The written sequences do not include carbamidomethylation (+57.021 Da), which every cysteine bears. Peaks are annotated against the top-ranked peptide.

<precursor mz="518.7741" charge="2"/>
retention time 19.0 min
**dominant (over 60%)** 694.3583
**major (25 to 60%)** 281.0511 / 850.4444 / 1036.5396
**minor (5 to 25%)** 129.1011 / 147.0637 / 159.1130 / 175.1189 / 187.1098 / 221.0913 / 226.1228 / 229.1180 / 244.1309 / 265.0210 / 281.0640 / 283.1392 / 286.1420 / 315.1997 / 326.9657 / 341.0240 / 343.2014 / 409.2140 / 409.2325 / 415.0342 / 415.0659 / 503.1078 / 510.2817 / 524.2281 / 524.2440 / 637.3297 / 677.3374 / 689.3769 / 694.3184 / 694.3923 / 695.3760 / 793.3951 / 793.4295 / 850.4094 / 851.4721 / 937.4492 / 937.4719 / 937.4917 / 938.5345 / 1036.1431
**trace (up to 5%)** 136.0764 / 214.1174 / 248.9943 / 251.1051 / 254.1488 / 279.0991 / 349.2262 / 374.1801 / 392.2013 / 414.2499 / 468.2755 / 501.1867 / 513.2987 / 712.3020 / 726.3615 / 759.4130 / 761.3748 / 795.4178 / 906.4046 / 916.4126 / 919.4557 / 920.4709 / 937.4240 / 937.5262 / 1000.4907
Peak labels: y1+ +R at 175.1189, y3+ +YA at 409.2140, y4+ +D at 524.2440, y5+ +I at 637.3297, y6+ +G at 694.3583, y7+ +V at 793.4295, y8+ +G at 850.4444, y9+ +S at 937.4719, b2+ +VS at 187.1098, b3+ +G at 244.1309, b4+ +V at 343.2014, b6+ +GI at 513.2987, y6-NH3+ at 677.3374, y9-H2O+ at 919.4557, b3-H2O+ at 226.1228, a2+ at 159.1130, parent+ at 1036.5396, int GVG at 214.1174, int ID at 229.1180, int DY-CO at 251.1051, int DY at 279.0991, int GID at 286.1420, imm Y at 136.0764
Candidate peptides:
* VSGVGIDYAR | very strong
Elemental formula: C45H73N13O15; Calculated mass: 1035.5349 Da; Error: -1.2 ppm; Intensity explained: 50%; Protein match: Thrombospondin-3 (Thbs3, Q05895); Neutral mass: 1035.534 Da; Stretches of unproven order: Y8-A9

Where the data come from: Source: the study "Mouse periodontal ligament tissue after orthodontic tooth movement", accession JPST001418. The sample originates from Mus musculus. Sample conditions: strain: C57BL/6J; material: periodontal ligament, distal side (tension); treatment: none (contralateral control molar); time: 14 days. Protein cleavage by trypsin. The instrument in this experiment was TripleTOF 5600.